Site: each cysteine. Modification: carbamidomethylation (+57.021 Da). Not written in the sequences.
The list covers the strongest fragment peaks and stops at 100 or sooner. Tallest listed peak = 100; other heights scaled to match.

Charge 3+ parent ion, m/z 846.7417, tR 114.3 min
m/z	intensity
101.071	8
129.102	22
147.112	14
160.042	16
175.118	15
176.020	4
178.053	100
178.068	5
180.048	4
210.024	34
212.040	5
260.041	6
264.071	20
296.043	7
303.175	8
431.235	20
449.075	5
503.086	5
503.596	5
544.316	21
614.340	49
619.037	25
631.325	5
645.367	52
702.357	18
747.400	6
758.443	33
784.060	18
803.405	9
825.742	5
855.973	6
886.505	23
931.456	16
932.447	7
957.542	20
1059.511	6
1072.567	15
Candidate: ERVM(ox)VATQQEMM(ox)DAQLTLQQR
Estimated probability: 50%
Alternative assignments: ERVM(ox)VATQQEM(ox)MDAQLTLQQR - 50%
Protein's organism: Mus musculus
Precursor neutral mass: 2537.203 Da
Peak assignments (first sequence):
m/z 175.118: y1 +R
m/z 303.175: y2 +Q
m/z 431.235: y3 +Q
m/z 544.316: y4 +L
m/z 645.367: y5 +T
m/z 758.443: y6 +L
m/z 886.505: y7 +Q
m/z 957.542: y8 +A
m/z 1072.567: y9 +D
m/z 631.325: b5
m/z 702.357: b6 +A
m/z 803.405: b7 +T
m/z 931.456: b8 +Q
m/z 1059.511: b9 +Q
m/z 101.071: imm Q

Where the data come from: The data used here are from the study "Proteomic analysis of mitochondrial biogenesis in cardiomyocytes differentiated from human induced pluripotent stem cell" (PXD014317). Organisms in this study: Homo sapiens and Mus musculus. The sample: material: heart; time: adult (90 days); extract: mitochondria-enriched protein extract. Proteolysis: trypsin. Note that the instrument was Q Exactive.